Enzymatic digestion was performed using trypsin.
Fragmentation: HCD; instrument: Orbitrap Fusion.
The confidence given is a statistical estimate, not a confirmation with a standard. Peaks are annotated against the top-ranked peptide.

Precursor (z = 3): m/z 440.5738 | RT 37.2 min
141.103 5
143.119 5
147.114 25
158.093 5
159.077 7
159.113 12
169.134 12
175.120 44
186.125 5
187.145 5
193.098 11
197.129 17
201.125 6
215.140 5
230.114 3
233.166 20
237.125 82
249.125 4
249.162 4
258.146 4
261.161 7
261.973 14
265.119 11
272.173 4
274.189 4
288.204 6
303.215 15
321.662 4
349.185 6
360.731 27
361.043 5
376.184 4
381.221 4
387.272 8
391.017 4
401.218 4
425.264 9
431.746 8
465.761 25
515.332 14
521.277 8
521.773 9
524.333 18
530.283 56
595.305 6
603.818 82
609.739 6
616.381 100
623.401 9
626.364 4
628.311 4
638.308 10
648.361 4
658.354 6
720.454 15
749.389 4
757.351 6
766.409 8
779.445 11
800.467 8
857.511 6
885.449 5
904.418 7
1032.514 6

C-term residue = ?
Arginine (R).

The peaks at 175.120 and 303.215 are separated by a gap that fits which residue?
Observed difference: 128.095. Matching residue: lysine (K). Residue mass: 128.095.

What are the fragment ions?
175.120: y(1) +R
303.215: y(2) +K
465.761: y(8) 2+
530.283: y(9) 2+ +E
603.818: y(10) 2+ +F
261.161: b(2) +IF
158.093: y(1)-NH3
521.277: y(9)-H2O 2+
521.773: y(9)-NH3 2+
595.305: y(10)-NH3 2+
233.166: a(2)

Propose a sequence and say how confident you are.
#1 IFEGLGRDEKR 0.99

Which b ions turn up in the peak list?
b2.

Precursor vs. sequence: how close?
m/z calculated: 440.5737. Resulting error: +0.2 ppm.